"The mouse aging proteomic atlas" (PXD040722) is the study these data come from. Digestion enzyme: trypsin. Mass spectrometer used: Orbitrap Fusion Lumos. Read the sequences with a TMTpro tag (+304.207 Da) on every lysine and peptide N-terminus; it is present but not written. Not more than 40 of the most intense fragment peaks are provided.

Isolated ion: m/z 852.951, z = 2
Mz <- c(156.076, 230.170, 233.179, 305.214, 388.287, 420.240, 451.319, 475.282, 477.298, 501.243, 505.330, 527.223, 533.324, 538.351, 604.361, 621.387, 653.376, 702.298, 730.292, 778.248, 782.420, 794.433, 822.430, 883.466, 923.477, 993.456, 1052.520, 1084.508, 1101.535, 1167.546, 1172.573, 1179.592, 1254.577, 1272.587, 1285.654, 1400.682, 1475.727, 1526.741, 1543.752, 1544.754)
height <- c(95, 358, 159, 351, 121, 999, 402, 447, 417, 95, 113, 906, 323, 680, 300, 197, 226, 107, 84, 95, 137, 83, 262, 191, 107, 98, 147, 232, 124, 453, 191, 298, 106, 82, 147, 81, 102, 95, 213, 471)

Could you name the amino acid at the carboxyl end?
K, lysine.

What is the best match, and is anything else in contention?
#1 DIAW(+31.99)TEDSK | 90%

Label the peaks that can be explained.
* 305.214 = whole tag
* 420.240 = b1
* 451.319 = y1
* 505.330 = a2
* 533.324 = b2
* 538.351 = y2
* 604.361 = b3
* 653.376 = y3
* 782.420 = y4
* 794.433 = a4
* 822.430 = b4
* 883.466 = y5
* 923.477 = b5
* 1052.520 = b6
* 1084.508 = y6-17
* 1101.535 = y6
* 1167.546 = b7
* 1172.573 = y7
* 1254.577 = b8
* 1285.654 = y8

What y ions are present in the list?
y1, y2, y3, y4, y5, y6, y7 and y8.